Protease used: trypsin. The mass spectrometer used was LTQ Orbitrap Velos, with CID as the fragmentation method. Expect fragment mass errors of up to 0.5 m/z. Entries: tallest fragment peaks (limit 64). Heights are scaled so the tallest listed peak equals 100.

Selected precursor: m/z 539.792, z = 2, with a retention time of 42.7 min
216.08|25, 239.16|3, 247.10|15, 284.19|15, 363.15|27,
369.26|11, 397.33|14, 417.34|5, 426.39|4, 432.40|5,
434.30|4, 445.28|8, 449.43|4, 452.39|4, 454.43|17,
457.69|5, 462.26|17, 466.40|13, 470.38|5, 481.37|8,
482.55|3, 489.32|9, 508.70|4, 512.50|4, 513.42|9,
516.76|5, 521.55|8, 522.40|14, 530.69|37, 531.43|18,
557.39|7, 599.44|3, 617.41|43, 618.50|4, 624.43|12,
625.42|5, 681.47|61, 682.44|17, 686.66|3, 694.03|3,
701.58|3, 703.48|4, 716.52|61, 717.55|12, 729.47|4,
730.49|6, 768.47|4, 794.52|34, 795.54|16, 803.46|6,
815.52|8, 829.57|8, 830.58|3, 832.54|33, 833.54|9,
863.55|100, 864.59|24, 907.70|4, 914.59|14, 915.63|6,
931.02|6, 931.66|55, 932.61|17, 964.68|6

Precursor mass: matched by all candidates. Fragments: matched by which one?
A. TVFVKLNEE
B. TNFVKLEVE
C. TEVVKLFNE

Candidate B: TNFVKLEVE. The b and y ions that match come to 3 for A, 13 for B and 5 for C.

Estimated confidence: high
Annotation: 216.08 is b(2) | 247.10 is y(2) | 363.15 is b(3) | 432.40 is y(7)^2+ | 434.30 is a(4) | 445.28 is b(4)-NH3 | 462.26 is b(4) | 466.40 is b(8)^2+ | 489.32 is y(4) | 530.69 is precursor-H2O^2+ | 599.44 is y(5)-H2O | 617.41 is y(5) | 618.50 is y(5) isotope | 703.48 is b(6) | 716.52 is y(6) | 717.55 is y(6) isotope | 815.52 is b(7)-NH3 | 832.54 is b(7) | 833.54 is b(7) isotope | 863.55 is y(7) | 864.59 is y(7) isotope | 914.59 is b(8)-NH3 | 915.63 is b(8)-NH3 isotope | 931.66 is b(8) | 932.61 is b(8) isotope